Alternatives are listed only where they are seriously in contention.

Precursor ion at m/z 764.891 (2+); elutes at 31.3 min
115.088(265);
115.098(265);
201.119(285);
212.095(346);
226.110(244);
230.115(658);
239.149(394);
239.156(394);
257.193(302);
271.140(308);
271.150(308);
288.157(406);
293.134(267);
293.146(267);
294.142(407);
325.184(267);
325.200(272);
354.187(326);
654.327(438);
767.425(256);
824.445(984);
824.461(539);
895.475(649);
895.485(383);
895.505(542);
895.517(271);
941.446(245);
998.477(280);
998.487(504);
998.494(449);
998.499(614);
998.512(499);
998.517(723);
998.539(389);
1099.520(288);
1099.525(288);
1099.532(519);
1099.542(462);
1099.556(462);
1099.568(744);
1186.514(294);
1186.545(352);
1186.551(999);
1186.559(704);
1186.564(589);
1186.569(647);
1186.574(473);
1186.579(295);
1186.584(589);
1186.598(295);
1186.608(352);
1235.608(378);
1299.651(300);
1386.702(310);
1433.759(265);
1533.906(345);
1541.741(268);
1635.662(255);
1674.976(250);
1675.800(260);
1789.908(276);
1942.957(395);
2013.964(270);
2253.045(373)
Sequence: AASLSTCAGLRGFFQ
Conf.: 99%
Modifications: none | Calculated monoisotopic mass: 1527.7504 Da | Explained intensity: 28% | Backbone bonds with an ion: 10 of 14 | Source protein: Disintegrin and metalloproteinase domain-containing protein 8 (ADAM8, P78325) | Position in protein: 118-132 | Protein's organism: Homo sapiens | Residues whose order the peaks leave open: R11-F13, F14-Q15
Assignments:
| m/z | ion |
|---|---|
| 115.088 | a2 |
| 212.095 | b3-H2O |
| 230.115 | b3 |
| 288.157 | int. SLS |
| 294.142 | y2 |
| 325.184 | b4-H2O |
| 654.327 | y5 |
| 767.425 | y6 |
| 824.445 | y7 |
| 895.475 | y8 |
| 998.487 | y9 |
| 1099.532 | y10 |
| 1186.569 | y11 |
| 1235.608 | b13 |
| 1299.651 | y12 |
| 1386.702 | y13 |

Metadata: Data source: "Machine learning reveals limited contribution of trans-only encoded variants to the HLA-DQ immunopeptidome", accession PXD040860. Derived from Homo sapiens. Experimental condition: run type: fraction series; strain: IHW09060; material: HLA-homozygous B lymphoblastoid cells; medium: RPMI with 15% fetal bovine serum and sodium pyruvate; extract: HLA-DQ-bound peptides (SPVL3 antibody affinity eluate); fraction: RP-HPLC fraction 24. The peptides were not produced by a protease digestion step. The instrument used was TripleTOF 5600.